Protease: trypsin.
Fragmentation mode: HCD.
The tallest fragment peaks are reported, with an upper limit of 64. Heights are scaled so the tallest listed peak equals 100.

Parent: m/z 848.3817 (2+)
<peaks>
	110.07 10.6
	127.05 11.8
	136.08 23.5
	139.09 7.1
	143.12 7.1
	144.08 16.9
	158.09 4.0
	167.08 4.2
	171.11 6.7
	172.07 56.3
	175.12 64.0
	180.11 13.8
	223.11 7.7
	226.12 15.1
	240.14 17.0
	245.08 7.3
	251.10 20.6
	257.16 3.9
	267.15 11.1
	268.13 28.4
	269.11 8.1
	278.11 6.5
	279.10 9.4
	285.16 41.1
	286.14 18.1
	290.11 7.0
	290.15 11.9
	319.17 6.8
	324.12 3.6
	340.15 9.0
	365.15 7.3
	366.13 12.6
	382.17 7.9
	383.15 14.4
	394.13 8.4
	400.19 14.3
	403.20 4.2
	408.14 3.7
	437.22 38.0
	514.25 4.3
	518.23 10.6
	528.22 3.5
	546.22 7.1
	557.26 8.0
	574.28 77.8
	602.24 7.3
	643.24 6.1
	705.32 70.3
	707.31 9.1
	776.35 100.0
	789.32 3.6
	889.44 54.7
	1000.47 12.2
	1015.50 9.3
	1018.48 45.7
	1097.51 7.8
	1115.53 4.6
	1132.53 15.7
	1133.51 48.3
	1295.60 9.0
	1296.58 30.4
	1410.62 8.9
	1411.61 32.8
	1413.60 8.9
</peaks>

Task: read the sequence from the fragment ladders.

The precursor sits at m/z 848.3817 with charge 2+, so the neutral mass is 1694.749 Da.

y ladder, read from the C-terminal end, beginning with water plus a proton (19.018):
y1 175.12: +156.10 = R
y2 290.15: +115.03 = D
y3 437.22: +147.07 = F
y4 574.28: +137.06 = H
y5 705.32: +131.04 = M
y6 776.35: +71.03 = A
y7 889.44: +113.09 = L/I
y8 1018.48: +129.04 = E
y9 1133.51: +115.03 = possibly D
y10 1296.58: +163.07 = Y
y11 1411.61: +115.03 = D
End of the y ladder to MH+: 284.15 = a mass that would fit F + H, or Q + R

b ladder (N-terminus first), start = proton (1.007):
b2 172.07: +171.06 = a mass that would fit G + N
b3 285.16: +113.09 = L/I
b4 400.19: +115.03 = D

That gives (171.06 Da)LDY(115.03 Da)ELAMHFDR; these steps do not settle the rest. L is written for L/I.

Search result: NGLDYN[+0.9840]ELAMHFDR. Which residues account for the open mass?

- NG: calculated 171.064, observed 171.06
- N[+0.9840]: calculated 115.027, observed 115.03
Peptide mass: 1694.736 Da (calculated).

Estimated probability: 99%
Fragment ions: {"y_1": 175.12, "y_2": 290.15, "y_3": 437.22, "y_4": 574.28, "y_5": 705.32, "y_6": 776.35, "y_7": 889.44, "y_8": 1018.48, "y_9": 1133.51, "y_10": 1296.58, "y_11": 1411.61, "b_2": 172.07, "b_3": 285.16, "b_4": 400.19, "y_1-NH3": 158.09, "y_8-H2O": 1000.47, "b_3-H2O": 267.15, "b_3-NH3": 268.13, "b_4-H2O": 382.17, "b_4-NH3": 383.15, "b_5-NH3": 546.22, "b_7-H2O": 789.32, "a_2": 144.08, "a_3": 257.16, "int GL-CO": 143.12, "int GL": 171.11, "int N[+0.9840]E": 245.08, "int DY-CO": 251.10, "int MH": 269.11, "int DY": 279.10, "int AMH": 340.15, "int DYN[+0.9840]": 394.13, "int YN[+0.9840]E": 408.14, "imm(H)": 110.07, "imm(Y)": 136.08}